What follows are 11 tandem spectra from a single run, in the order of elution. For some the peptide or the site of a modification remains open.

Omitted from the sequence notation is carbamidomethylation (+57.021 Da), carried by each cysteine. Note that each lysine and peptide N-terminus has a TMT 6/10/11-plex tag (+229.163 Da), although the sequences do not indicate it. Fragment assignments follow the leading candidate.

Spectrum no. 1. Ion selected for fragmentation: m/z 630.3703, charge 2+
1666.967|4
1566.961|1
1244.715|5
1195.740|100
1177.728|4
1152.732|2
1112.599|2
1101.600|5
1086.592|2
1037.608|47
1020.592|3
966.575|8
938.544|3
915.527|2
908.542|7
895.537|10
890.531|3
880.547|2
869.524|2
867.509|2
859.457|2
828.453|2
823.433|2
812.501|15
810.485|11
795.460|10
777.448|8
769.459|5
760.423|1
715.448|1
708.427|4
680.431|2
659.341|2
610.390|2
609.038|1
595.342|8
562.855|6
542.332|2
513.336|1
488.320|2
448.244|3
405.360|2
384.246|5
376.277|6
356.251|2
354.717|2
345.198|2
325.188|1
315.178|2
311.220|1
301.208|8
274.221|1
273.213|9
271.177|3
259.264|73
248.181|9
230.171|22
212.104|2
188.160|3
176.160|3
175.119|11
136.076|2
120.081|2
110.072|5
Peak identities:
y1 +R 175.119
y4 +SLI 488.320
y6 +NL 715.448
y7 +P 812.501
b1 +A 301.208
b2 +M[Oxidation] 448.244
b4 +PN 659.341
b6 +LS 859.457
y2-NH3 271.177
y8-CH4SO 895.537
b2-CH4SO 384.246
b4-CH4SO 595.342
b5-CH4SO 708.427
b6-CH4SO 795.460
b7-CH4SO 908.542
a1 273.213
tag ion 230.171
Proposed sequence: AM[Oxidation]PNLSLIR [90%]

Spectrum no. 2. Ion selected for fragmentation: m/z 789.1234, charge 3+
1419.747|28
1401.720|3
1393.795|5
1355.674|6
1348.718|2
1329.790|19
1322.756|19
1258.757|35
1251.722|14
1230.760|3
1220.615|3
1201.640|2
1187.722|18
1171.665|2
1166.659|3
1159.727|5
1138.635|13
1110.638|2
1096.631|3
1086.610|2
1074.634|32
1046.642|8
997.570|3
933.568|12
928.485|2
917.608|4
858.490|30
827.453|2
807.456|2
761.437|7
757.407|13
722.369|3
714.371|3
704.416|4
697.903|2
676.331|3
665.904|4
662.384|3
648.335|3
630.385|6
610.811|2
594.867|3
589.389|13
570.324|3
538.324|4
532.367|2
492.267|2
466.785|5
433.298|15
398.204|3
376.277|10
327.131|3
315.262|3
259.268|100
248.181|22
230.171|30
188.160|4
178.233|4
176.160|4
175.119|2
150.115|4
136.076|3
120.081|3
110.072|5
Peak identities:
y1 +K 376.277
y2 +G 433.298
y3 +V 532.367
y4 +G 589.389
y5 +D 704.416
y6 +G 761.437
y7 +P 858.490
b5 1138.635
b6 +I 1251.722
b7 +A 1322.756
b8 +A 1393.795
y10-NH3 1096.631
b5-CH4SO 1074.634
b6-CH4SO 1187.722
b7-CH4SO 1258.757
b8-CH4SO 1329.790
a5 1110.638
int PGDG 327.131
imm. F 120.081
tag ion 230.171
Proposed sequence: M[Oxidation]KQFEIAAIPGDGVGK at M+1 [90%]

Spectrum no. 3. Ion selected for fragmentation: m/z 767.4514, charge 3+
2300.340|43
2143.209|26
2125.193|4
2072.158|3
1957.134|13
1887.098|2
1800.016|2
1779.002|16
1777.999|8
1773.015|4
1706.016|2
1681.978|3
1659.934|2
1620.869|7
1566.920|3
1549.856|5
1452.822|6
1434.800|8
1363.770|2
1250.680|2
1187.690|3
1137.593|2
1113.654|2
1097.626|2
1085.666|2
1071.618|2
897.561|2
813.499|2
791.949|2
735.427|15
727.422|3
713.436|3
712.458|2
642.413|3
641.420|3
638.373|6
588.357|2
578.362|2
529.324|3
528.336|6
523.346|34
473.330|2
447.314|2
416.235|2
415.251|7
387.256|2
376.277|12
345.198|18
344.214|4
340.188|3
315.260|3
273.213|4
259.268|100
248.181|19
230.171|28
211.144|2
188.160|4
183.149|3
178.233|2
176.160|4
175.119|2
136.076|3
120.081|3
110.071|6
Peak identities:
y1 +K 376.277
y2 +F 523.346
y3 +N[Deamidated] 638.373
y4 +P 735.427
y8 1187.690
y13 1659.934
y14 +I 1773.015
y16 +AI 1957.134
b1 +N 344.214
b2 +A 415.251
b3 +I 528.336
b4 +I 641.420
b5 +A 712.458
b6 +T 813.499
b9 +GSR 1113.654
b15 1777.999
a2 387.256
a9 1085.666
p 2300.340
int PIE 340.188
imm. F 120.081
tag ion 230.171
b15 iso1 1779.002
Proposed sequence: NAIIATGSRPIELPN[Deamidated]FK [99%]

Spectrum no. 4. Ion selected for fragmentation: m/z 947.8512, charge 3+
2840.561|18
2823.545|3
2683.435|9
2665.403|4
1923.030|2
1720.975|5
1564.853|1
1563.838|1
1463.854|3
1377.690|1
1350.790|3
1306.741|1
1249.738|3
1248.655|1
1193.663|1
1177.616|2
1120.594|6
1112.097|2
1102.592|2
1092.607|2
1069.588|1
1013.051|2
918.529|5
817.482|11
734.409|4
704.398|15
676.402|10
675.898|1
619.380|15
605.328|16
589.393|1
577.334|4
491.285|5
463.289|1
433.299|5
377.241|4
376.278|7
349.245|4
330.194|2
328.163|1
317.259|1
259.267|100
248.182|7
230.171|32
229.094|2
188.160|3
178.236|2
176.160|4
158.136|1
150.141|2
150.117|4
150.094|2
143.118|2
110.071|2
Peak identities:
y1 +K 376.278
y2 +G 433.299
y3 +W 619.380
y4 +D 734.409
y7 +GTK 1249.738
y8 +T 1350.790
y8²⁺ 675.898
y12 1720.975
y14 +SN[Deamidated] 1923.030
b1 +F 377.241
b2 +N 491.285
b3 +N 605.328
b4 +V 704.398
b5 +L 817.482
b6 +T 918.529
b8 +SN[Deamidated] 1120.594
b9 +G 1177.616
b10 +A 1248.655
b11 +E 1377.690
a1 349.245
a2 463.289
a3 577.334
a4 676.402
p 2840.561
int NNV 328.163
tag ion 230.171
Proposed sequence: FNNVLTSN[Deamidated]GAEITGTKDWGK at M+1 [90%]

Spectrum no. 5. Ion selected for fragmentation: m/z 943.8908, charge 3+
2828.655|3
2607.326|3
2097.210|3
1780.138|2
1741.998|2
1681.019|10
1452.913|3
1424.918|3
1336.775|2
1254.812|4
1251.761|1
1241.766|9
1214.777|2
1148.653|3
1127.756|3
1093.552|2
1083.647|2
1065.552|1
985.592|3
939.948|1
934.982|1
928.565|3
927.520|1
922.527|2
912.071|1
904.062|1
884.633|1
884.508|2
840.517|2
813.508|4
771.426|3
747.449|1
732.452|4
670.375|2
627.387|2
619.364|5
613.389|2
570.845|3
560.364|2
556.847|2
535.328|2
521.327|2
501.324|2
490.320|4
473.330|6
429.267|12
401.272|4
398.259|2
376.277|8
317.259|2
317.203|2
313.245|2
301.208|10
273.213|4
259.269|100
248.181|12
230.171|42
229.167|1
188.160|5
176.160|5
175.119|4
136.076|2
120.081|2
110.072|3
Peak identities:
y1 +K 376.277
y2 +N 490.320
y3 +E 619.364
y4 +I 732.452
y6 +PV 928.565
y7 +G 985.592
y8 +Y 1148.653
b1 +A 301.208
b2 +Q 429.267
b5 +PGS 670.375
b6 +T 771.426
b7 +I 884.508
b8 +K 1241.766
b12²⁺ 840.517
y5-H2O 813.508
a1 273.213
a2 401.272
imm. Y 136.076
tag ion 230.171
Proposed sequence: AQPGSTIKPILDYGPVIENK at M+2 [99%]

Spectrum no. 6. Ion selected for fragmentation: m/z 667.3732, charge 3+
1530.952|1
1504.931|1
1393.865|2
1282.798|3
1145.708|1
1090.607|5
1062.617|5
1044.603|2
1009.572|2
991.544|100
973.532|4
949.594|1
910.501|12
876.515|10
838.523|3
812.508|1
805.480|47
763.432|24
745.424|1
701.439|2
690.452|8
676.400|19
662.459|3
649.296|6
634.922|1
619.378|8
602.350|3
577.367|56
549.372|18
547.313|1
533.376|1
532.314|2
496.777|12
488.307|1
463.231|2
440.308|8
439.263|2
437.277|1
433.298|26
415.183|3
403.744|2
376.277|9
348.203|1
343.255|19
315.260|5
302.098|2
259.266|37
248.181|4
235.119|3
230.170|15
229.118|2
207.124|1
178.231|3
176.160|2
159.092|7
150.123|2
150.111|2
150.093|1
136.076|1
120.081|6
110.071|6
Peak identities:
y1 +K 376.277
y2 +G 433.298
y3 +W 619.378
y4 +G 676.400
y5 +S 763.432
y6 +F 910.501
y7 +V 1009.572
b1 +I 343.255
b2 +P 440.308
b3 +H 577.367
b4 +I 690.452
b5 +D 805.480
b6 +A 876.515
b7 +D 991.544
b8 +V 1090.607
y3-NH3 602.350
y5-H2O 745.424
y7-NH3²⁺ 496.777
b7-H2O 973.532
a1 315.260
a3 549.372
a4 662.459
a8 1062.617
int PH-CO 207.124
int ID 229.118
int PH 235.119
int DAD 302.098
int PHI 348.203
int IDAD 415.183
int PHID 463.231
int PHIDAD 649.296
imm. H 110.071
imm. F 120.081
imm. W 159.092
tag ion 230.170
Proposed sequence: IPHIDADVFSGWGK [99%]

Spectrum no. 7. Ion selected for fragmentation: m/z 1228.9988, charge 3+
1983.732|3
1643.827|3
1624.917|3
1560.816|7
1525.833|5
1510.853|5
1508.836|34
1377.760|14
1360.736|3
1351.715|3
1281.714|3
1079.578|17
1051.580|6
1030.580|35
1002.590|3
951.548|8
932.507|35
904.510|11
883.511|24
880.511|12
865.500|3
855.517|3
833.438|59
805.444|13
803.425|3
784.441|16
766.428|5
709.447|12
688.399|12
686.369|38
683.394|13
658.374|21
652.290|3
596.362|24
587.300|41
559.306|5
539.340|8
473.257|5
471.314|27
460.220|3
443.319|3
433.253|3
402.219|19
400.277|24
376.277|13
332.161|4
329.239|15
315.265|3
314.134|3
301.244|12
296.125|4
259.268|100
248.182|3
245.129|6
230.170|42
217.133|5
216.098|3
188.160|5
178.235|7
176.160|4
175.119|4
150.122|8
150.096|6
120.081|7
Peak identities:
y1 +R 175.119
y6 688.399
y7 +D 803.425
y7²⁺ 402.219
y11 1508.836
y13²⁺ +WL 904.510
b1 +V 329.239
b2 +A 400.277
b3 +A 471.314
b5 +PD 683.394
b6 +T 784.441
b7 +V 883.511
b8 +F 1030.580
b13 1560.816
b6-H2O 766.428
b7-H2O 865.500
a1 301.244
a3 443.319
a7 855.517
a8 1002.590
int PDT-H2O 296.125
int PDT 314.134
int PFS 332.161
int PFSQ 460.220
imm. F 120.081
tag ion 230.170
Proposed sequence: VAAPDTVFPFSQAESVWLPNHKDVLETAR at M+2 [90%]

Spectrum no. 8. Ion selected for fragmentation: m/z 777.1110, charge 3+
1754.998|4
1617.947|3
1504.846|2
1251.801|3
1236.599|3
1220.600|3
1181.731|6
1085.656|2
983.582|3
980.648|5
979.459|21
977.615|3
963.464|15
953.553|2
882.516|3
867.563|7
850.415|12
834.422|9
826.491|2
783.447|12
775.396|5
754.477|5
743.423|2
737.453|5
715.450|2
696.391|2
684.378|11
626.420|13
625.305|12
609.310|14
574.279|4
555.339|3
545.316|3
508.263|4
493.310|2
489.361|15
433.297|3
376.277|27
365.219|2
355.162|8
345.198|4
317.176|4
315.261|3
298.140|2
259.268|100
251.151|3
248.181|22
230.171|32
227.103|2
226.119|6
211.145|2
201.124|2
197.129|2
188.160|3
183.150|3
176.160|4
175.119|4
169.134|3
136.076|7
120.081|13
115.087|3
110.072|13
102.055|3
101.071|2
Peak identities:
y1 +K 376.277
y2 +L 489.361
y3 +H 626.420
y4 +Q 754.477
y5 +L 867.563
y6 +I 980.648
y9 +SAI 1251.801
b1 +D 345.198
b2 +Y 508.263
b3 +T 609.310
b5 +P[Oxidation]Q 850.415
b6 +E 979.459
b9 +VSA 1236.599
y4-NH3 737.453
imm. Q 101.071
imm. E 102.055
imm. H 110.072
imm. Y 136.076
tag ion 230.171
Proposed sequence: DYTP[Oxidation]QEVSAIILQHLK [70%]

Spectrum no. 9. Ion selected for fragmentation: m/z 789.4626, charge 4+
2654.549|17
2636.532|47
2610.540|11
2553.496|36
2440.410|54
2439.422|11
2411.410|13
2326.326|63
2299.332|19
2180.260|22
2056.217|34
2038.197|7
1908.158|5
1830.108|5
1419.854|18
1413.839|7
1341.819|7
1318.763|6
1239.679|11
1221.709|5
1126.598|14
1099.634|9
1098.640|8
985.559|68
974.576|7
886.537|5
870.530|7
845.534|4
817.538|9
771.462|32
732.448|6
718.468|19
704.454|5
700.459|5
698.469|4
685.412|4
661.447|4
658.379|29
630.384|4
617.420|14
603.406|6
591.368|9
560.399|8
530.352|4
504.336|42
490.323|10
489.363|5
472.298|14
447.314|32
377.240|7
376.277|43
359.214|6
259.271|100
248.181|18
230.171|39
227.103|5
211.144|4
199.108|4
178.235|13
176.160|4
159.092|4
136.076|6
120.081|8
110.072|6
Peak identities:
y1 +K 376.277
y2 +A 447.314
y3 +L 560.399
y4 +T 661.447
y5 +G 718.468
y6 +V 817.538
y13 1830.108
y15 +PE 2056.217
b1 +E 359.214
b2 +L 472.298
b3 +W 658.379
b4 +L 771.462
b5 +V 870.530
b6 +D 985.559
b7 +I 1098.640
y5-H2O 700.459
y15-H2O 2038.197
a3 630.384
imm. W 159.092
tag ion 230.171
b7 iso1 1099.634
Proposed sequence: ELWLVDIPEGEEKLNIVGTLAK at M+1 [80%] / ELWLVDIPEGEEKLN[Deamidated]IVGTLAK [15%]
A deamidated peptide is hard to tell from a heavier isotope of the unmodified one.

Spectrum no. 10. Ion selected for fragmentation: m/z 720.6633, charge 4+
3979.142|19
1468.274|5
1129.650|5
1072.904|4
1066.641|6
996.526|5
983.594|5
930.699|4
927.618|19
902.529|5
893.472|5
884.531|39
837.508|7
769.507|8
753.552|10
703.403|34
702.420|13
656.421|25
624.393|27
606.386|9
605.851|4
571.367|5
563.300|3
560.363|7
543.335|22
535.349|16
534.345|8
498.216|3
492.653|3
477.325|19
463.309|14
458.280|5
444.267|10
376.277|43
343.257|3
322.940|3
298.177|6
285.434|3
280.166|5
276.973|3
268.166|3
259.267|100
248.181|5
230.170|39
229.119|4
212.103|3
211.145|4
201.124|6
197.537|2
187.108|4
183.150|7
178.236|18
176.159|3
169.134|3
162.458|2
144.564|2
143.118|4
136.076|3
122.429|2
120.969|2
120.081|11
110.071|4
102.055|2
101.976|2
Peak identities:
y1 +K 376.277
y2 +T 477.325
y3 +F 624.393
y6 +GGV 837.508
b2 +DV 444.267
b3 +V 543.335
b4 +L 656.421
b5 +L 769.507
b6 +D 884.531
b7 +V 983.594
y3-H2O 606.386
b8-H2O 1066.641
int VTP-H2O 280.166
int VTP 298.177
imm. E 102.055
imm. F 120.081
tag ion 230.170
Proposed sequence: DVVLLDVTPLSLGIETM[Oxidation]GGVFTK at M+1 [90%]

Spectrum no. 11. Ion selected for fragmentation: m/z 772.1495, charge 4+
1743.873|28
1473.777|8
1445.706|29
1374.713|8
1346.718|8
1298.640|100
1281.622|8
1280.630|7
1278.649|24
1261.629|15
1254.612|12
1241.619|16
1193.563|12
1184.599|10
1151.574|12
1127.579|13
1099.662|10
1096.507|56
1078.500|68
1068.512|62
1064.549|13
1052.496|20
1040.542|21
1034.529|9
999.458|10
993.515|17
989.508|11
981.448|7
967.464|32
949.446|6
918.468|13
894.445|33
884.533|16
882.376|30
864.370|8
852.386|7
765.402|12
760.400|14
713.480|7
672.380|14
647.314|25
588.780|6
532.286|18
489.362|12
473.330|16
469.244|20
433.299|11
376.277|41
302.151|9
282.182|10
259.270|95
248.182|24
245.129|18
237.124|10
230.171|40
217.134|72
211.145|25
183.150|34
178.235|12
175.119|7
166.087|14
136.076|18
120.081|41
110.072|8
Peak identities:
y1 +R 175.119
y5 532.286
y6 +N[Deamidated] 647.314
y7 +I 760.400
y9 +SA 918.468
y10 +A 989.508
b5 765.402
b6 +E 894.445
b7 +V 993.515
b8 +A 1064.549
b10-H2O 1261.629
b11-H2O 1374.713
b12-H2O 1473.777
imm. F 120.081
imm. Y 136.076
tag ion 230.171
Proposed sequence: YATAEEVANTIVFLASDAASAIN[Deamidated]GTAQR at M+1 [90%]

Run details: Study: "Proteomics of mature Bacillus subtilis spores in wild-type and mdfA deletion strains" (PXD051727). The sample was taken from Bacillus subtilis PY79. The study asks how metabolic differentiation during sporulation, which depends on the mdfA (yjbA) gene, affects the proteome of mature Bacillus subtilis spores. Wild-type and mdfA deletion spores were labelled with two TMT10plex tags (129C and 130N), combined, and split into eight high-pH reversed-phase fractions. Conditions of this sample: strain: PY79; material: mature spores; extract: high pH reversed-phase peptide fraction; fraction: 6. enzyme=trypsin. Recorded on Orbitrap Fusion.